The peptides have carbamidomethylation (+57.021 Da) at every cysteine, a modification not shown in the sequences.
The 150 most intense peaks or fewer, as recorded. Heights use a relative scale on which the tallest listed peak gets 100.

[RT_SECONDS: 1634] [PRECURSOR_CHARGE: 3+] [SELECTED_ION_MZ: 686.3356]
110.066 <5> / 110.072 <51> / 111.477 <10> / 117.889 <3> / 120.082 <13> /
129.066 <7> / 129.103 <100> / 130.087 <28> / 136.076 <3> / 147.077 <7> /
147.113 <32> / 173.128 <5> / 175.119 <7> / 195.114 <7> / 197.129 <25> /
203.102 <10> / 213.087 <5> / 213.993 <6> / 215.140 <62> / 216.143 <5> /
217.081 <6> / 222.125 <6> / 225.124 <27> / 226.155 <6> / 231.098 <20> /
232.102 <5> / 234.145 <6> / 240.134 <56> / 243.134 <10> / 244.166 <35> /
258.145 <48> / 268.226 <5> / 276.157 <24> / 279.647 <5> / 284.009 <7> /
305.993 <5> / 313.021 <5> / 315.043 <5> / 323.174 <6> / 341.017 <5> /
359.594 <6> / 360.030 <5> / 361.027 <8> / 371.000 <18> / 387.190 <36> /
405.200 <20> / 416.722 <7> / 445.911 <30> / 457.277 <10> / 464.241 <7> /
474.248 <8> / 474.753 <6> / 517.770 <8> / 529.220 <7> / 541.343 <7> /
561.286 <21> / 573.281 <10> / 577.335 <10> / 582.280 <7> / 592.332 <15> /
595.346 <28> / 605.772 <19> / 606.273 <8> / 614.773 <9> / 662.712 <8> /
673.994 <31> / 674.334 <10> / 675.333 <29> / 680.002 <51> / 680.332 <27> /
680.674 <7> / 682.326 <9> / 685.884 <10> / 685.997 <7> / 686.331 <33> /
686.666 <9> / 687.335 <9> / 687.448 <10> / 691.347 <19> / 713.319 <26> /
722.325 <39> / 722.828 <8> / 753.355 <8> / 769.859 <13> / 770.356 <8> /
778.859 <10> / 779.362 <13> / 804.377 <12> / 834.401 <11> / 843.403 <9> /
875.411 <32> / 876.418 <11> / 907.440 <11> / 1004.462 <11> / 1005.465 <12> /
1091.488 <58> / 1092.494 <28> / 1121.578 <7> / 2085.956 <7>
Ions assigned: y1 147.113 | y2 276.157 | y3 405.200 | y3^2 203.102 | y5 561.286 | y6 675.333 | y7 804.377 | y8 875.411 | y9 1004.462 | y10 1091.488 | y11^2 614.773 | y14^2 722.325 | y15^2 778.859 | y1-H2O 129.103 | y1-NH3 130.087 | y2-H2O 258.145 | y3-H2O 387.190 | y11-H2O^2 605.772 | y14-H2O^2 713.319 | y15-H2O^2 769.859 | y16-NH3^2 834.401 | Imm-H 110.072 | y11-H2O^2 iso1 606.273 | y14^2 iso1 722.828 | y15-H2O^2 iso1 770.356 | y15^2 iso1 779.362 | y8 iso1 876.418 | y9 iso1 1005.465 | y10 iso1 1092.494
Top hit: RESKLGSAHSEAENGVEEK - 99%
Modified residues: none
Monoisotopic mass: 2055.9821 Da
Explained intensity: 46%
Bond coverage: 12 of 18
From protein: GRAM domain-containing protein 2B (GRAMD2B, Q96HH9)
Observed mass: 2055.985 Da
Order not fixed by the main ion series: R1-K4, G6-A8, G15-V16

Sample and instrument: The sample was taken from Homo sapiens. Digestion protease: trypsin. The fragments were produced by HCD.